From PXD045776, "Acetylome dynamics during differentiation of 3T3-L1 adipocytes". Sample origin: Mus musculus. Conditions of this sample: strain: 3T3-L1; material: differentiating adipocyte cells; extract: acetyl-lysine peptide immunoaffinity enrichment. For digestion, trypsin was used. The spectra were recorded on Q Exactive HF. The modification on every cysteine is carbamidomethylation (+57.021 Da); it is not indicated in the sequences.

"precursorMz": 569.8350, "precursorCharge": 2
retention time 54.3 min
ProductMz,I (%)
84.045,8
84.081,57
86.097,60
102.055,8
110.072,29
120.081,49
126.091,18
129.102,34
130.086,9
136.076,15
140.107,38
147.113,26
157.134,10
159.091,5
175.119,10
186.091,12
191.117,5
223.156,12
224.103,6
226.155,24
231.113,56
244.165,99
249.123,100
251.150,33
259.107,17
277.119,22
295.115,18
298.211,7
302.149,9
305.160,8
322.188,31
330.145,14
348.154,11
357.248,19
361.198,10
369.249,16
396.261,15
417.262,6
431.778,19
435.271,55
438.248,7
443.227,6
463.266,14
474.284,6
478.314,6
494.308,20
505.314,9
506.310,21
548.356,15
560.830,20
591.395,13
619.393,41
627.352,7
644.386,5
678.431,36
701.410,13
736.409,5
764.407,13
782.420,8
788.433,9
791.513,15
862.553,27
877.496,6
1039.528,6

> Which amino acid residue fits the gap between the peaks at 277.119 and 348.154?
The peaks are 71.035 apart, matching alanine (A) with residue mass 71.037.

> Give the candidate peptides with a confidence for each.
{"EFALK(+56.03)HLPK": 0.90}

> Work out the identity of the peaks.
147.113 y1 +K | 244.165 y2 +P | 357.248 y3 +L | 494.308 y4 +H | 678.431 y5 +K(+56.03) | 791.513 y6 +L | 396.261 y6++ | 862.553 y7 +A | 431.778 y7++ | 505.314 y8++ +F | 277.119 b2 +EF | 348.154 b3 +A | 782.420 b6 +LK(+56.03)H | 129.102 y1-H2O | 130.086 y1-NH3 | 226.155 y2-H2O | 259.107 b2-H2O | 330.145 b3-H2O | 443.227 b4-H2O | 627.352 b5-H2O | 764.407 b6-H2O | 877.496 b7-H2O | 102.055 a1 | 249.123 a2 | 560.830 prec-H2O++ | 223.156 internal-HL-CO | 251.150 internal-HL | 298.211 internal-LK(+56.03) | 322.188 internal-K(+56.03)H | 369.249 internal-ALK(+56.03) | 435.271 internal-LK(+56.03)H | 506.310 internal-ALK(+56.03)H | 548.356 internal-LK(+56.03)HL | 84.045 immonium E-H2O | 84.081 immonium K-NH3 | 86.097 immonium L/I | 110.072 immonium H | 120.081 immonium F

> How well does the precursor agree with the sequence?
Compared with the calculated m/z (569.8346), the error amounts to +0.7 ppm.

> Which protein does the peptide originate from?
Citrate synthase, mitochondrial (Cs, Q9CZU6), residues 362 to 370; number of other genes with the same peptide: 1.

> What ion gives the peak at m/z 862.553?
m/z 862.553 corresponds to y7, i.e. the last 7 residues (ALKHLPK), charge 1+.

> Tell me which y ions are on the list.
y1, y2, y3, y4, y5, y6, y7 and y8.